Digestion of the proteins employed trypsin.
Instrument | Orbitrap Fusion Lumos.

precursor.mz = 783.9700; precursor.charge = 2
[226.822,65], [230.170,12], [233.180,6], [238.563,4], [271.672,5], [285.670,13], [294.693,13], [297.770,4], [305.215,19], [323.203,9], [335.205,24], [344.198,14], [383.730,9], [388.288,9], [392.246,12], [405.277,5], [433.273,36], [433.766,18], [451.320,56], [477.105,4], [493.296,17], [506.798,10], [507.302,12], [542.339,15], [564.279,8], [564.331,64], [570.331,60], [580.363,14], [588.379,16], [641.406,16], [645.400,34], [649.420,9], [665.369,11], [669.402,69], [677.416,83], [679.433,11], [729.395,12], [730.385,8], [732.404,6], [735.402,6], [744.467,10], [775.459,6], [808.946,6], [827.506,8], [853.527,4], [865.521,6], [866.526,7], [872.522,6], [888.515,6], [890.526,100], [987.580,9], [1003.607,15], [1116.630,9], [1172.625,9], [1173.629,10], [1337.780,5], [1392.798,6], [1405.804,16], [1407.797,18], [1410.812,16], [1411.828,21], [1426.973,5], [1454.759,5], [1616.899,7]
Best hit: (+304.21)-STALPNVQ(+0.98)K(+304.21)
Estimated confidence: near certain, 99%
Monoisotopic mass: 1565.9274 Da
Share of listed intensity explained: 38%
Bond coverage: 7 of 8
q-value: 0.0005
From protein: Large ribosomal subunit protein bL28 (rpmB, A0A1Z3NAV2)
Precursor neutral mass: 1565.925 Da
Residues the ladder does not order: P5-N6
Fragment ions: 890.526: y5 | 677.416: b4 | 564.331: b3 | 451.320: y1 | 305.215: whole tag | 493.296: b2 | 1003.607: y6 | 580.363: y2 | 392.246: b1 | 679.433: y3 | 649.420: a4 | 987.580: b7 | 1116.630: b8 | 775.459: prec-NH3++ | 888.515: b6